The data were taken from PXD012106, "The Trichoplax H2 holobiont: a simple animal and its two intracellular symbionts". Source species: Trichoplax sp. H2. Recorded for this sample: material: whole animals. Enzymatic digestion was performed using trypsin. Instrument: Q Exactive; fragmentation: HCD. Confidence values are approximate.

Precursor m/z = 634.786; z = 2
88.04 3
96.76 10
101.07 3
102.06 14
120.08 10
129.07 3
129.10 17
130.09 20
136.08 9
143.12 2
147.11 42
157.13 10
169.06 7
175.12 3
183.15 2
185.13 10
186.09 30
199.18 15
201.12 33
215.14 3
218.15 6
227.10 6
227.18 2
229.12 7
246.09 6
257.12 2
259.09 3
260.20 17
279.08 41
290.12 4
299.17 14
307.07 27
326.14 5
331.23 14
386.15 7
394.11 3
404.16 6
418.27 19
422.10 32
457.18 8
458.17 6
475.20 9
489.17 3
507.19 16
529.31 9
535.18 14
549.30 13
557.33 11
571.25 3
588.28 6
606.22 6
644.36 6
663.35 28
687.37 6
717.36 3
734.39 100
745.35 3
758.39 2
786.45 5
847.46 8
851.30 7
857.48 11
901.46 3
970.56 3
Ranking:
1) C[Pyro-carbamidomethyl]YDIANMSAIK (prob. 0.75)
Measured neutral mass: 1267.557 Da
Fragment matches: 88.04 is Imm-D; 129.10 is y1-H2O; 130.09 is y1-NH3; 136.08 is Imm-Y; 147.11 is y1; 157.13 is internal IA-CO; 185.13 is internal IA; 186.09 is internal AN; 201.12 is internal DI-CO; 229.12 is internal DI; 246.09 is internal NM; 260.20 is y2; 279.08 is a2; 290.12 is internal MSA; 299.17 is internal IAN; 307.07 is b2; 331.23 is y3; 394.11 is a3; 404.16 is internal ANMS; 418.27 is y4; 422.10 is b3; 507.19 is a4; 535.18 is b4; 549.30 is y5; 606.22 is b5; 663.35 is y6; 717.36 is y7-NH3; 734.39 is y7; 847.46 is y8; 851.30 is b7